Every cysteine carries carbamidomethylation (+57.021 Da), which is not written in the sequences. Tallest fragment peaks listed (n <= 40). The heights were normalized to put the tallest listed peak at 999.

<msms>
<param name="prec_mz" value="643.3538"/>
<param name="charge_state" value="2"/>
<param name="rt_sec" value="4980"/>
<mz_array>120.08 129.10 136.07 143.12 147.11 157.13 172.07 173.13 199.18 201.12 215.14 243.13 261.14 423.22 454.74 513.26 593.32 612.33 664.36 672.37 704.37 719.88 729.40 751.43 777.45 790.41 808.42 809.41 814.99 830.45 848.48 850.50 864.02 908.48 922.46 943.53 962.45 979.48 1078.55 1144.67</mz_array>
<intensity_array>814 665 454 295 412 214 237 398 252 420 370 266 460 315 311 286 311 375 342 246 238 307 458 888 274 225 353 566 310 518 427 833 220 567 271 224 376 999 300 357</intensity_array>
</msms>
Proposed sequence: unidentified

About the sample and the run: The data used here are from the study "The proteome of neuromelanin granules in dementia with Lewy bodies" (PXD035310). Material from Homo sapiens was analysed. Proteolysis was carried out with trypsin. Fragmentation: HCD; instrument: Orbitrap Fusion Lumos.